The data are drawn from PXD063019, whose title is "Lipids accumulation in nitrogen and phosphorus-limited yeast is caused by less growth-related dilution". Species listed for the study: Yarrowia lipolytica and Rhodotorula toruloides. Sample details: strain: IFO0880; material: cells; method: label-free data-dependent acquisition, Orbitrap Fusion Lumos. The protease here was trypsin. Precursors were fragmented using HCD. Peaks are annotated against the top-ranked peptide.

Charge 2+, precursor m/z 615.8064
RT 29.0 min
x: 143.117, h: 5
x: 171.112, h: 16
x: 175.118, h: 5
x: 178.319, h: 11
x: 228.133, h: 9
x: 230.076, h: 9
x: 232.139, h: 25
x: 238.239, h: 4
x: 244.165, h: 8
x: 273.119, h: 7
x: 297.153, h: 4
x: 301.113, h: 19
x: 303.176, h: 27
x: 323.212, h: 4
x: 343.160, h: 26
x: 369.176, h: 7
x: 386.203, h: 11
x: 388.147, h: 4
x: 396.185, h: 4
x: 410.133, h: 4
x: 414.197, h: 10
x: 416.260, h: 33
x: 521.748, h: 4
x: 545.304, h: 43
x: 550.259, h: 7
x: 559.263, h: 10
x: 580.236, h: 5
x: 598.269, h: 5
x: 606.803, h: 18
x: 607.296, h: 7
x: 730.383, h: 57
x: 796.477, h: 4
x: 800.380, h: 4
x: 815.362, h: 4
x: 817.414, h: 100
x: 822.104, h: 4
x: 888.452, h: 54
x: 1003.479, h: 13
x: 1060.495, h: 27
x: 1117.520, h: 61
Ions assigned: [(143.117, "a2"), (171.112, "b2"), (175.118, "y1"), (228.133, "b3"), (230.076, "int(GGD)"), (232.139, "y2"), (273.119, "int(ASN)"), (301.113, "int(GGDA)"), (303.176, "y3"), (343.160, "b4"), (386.203, "a5"), (388.147, "int(DASN)"), (396.185, "b5-H2O"), (414.197, "b5"), (416.260, "y4"), (521.748, "y11-H2O²⁺"), (545.304, "y5"), (550.259, "y12-H2O²⁺"), (559.263, "y12²⁺"), (606.803, "prec-H2O²⁺"), (607.296, "prec-NH3²⁺"), (730.383, "y7"), (800.380, "y8-NH3"), (817.414, "y8"), (888.452, "y9"), (1003.479, "y10"), (1060.495, "y11"), (1117.520, "y12")]
Proposed sequence: LGGDASNAELAGR - secure, 99%
Formula: C49H83N17O20 | Error: -1.4 ppm | Backbone bonds with an ion: 11 of 12 | Precursor neutral mass: 1229.598 Da